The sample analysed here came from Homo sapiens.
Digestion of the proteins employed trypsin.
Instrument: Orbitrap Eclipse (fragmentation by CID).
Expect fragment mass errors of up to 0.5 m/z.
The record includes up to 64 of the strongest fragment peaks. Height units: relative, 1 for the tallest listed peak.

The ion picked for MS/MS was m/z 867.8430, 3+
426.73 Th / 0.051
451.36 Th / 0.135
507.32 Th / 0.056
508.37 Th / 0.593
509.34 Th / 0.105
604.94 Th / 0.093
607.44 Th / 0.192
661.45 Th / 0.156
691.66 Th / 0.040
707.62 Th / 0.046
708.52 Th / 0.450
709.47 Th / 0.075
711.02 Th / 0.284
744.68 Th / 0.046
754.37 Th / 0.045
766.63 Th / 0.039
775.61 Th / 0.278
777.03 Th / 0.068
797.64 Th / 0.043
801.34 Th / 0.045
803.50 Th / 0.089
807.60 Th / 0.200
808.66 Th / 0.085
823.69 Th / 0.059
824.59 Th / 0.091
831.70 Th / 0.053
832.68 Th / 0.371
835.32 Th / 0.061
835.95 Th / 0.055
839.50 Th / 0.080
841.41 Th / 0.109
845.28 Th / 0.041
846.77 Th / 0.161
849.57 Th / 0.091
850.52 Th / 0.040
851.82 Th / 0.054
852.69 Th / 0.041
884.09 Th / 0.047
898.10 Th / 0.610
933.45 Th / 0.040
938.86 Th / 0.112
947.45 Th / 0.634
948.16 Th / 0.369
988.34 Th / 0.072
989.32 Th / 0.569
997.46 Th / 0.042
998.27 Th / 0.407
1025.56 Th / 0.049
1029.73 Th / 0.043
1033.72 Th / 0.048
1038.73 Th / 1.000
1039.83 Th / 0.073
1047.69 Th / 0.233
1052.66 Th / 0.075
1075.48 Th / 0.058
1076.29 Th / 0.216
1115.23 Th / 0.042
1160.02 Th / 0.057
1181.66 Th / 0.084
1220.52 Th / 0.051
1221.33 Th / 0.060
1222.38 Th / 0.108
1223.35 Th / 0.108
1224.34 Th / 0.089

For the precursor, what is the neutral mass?
2600.507 Da, obtained as 3 × (m/z − 1.00728).

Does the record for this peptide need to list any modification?
Yes, list a TMTpro tag on the N-terminus, a TMTpro tag on K1 and a TMTpro tag on K15.

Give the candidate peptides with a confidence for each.
1. [TMTpro]-K[TMTpro]DQVELVENMVTVGK[TMTpro] [high, 99%]

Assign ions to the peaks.
- y1, 451.36
- y2, 508.37
- y2 M+1, 509.34
- b5^2+, 604.94
- y3, 607.44
- b6^2+, 661.45
- y4, 708.52
- b7^2+, 711.02
- b8^2+, 775.61
- y5, 807.60
- y5 M+1, 808.66
- a2, 824.59
- b9^2+, 832.68
- b10^2+, 898.10
- b11^2+, 947.45
- b12-H2O^2+, 989.32
- b12^2+, 998.27
- b13-H2O^2+, 1038.73
- b13^2+, 1047.69
- y7, 1052.66
- b14^2+, 1076.29
- y8, 1181.66

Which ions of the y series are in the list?
y1, y2, y3, y4, y5, y7 and y8.

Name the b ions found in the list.
b5, b6, b7, b8, b9, b10, b11, b12, b13 and b14.